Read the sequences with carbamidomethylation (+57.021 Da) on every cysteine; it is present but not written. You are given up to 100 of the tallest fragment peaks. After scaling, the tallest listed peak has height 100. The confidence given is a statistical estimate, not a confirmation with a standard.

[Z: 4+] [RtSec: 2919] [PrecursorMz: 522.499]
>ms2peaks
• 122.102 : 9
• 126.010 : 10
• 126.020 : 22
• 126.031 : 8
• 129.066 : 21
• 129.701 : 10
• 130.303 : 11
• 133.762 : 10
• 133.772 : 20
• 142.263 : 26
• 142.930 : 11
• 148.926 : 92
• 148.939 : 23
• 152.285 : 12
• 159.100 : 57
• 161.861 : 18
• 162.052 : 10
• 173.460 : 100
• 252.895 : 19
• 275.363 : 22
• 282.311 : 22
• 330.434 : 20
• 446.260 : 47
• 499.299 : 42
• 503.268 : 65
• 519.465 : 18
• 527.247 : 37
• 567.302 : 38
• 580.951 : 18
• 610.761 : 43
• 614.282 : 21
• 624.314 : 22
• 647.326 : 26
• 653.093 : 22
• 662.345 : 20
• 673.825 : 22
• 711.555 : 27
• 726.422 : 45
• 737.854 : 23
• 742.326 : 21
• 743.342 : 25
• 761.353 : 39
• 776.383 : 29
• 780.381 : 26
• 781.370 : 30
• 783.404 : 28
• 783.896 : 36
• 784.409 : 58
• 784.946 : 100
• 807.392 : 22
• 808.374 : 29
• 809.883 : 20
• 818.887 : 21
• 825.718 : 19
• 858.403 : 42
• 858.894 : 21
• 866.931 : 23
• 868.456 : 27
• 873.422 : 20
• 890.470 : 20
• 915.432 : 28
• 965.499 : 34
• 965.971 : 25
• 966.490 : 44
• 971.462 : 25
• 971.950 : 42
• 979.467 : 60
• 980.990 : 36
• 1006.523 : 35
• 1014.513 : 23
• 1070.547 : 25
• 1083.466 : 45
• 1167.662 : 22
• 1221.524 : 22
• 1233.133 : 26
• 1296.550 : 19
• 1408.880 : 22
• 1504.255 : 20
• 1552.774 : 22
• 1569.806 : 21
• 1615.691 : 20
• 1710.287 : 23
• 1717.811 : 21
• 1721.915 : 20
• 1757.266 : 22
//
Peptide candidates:
1. EEPPGSQDPEHTVTHGLEK - near certain
Calculated mass: 2085.9603 Da; Explained intensity: 25%; Backbone bonds with an ion: 10 of 18; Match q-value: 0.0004; Protein match: NudC domain-containing protein 3 (Nudcd3, Q8R1N4); Taxon: Mus musculus; Residues whose order the peaks leave open: E2-P3, D8-E10, T12-T14, H15-E18
Marked peaks: 503.268 = z9++, 979.467 = c18++, 446.260 = y4, 1083.466 = c10, 610.761 = c11++, 858.403 = z16++, 761.353 = c14++, 567.302 = z5, 527.247 = c5, 781.370 = z14++, 868.456 = z8, 971.462 = z18++, 737.854 = z13++, 673.825 = z12++, 614.282 = c6, 742.326 = c7, 809.883 = z15++

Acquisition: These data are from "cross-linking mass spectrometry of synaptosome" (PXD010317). Species of origin: Mus musculus. Experimental condition: run type: fraction series; strain: C57BL/6; material: cerebellum; extract: synaptosome fraction; treatment: DSSO cross-linking; fraction: SCX fraction 17. Proteins were digested with trypsin. Instrument and fragmentation method: LTQ Orbitrap Elite, ETD.